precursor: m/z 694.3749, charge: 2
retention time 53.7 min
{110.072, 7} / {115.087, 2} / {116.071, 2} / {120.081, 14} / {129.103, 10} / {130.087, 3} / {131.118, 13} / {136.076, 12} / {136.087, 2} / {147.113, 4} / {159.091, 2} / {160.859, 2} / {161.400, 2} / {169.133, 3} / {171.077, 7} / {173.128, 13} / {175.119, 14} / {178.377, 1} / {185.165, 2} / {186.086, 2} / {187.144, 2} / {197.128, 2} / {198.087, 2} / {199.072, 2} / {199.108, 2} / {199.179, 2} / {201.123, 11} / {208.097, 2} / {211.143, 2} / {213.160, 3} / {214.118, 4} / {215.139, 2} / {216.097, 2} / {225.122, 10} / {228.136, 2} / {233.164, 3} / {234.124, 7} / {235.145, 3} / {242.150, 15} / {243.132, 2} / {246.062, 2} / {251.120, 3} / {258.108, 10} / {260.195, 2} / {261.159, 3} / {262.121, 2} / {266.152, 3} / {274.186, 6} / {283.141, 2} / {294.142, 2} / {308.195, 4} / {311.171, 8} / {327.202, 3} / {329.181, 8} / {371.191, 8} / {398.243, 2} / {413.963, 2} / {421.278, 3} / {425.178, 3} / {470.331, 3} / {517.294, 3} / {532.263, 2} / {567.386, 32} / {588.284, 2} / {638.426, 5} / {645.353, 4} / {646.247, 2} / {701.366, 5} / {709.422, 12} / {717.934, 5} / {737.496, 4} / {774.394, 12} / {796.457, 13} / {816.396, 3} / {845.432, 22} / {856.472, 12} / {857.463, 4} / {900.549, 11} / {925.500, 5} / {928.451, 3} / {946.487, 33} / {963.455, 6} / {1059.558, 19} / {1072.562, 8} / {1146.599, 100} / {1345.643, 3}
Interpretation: LQSLTAELEEVR
Reliability: 99%
Formula: C59H102N16O22
Calculated mass: 1386.7355 Da
Share of listed intensity explained: 50%
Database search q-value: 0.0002
Matched peaks: y1 (175.119) | y2 (274.186) | y4 (532.263) | y5 (645.353) | y6 (774.394) | y7 (845.432) | y8 (946.487) | y9 (1059.558) | y10 (1146.599) | b2 (242.150) | b3 (329.181) | b8 (856.472) | y8-H2O (928.451) | b2-NH3 (225.122) | b3-H2O (311.171) | internal SL-CO (173.128) | internal LT-CO (187.144) | internal LT-H2O (197.128) | internal QS-H2O (198.087) | internal SL (201.123) | internal LT (215.139) | internal QS (216.097) | internal EL (243.132)

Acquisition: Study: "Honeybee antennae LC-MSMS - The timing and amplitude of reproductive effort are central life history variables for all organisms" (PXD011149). organism=Apis mellifera. The protein sample was treated with trypsin for digestion. The instrument in this experiment was Q Exactive.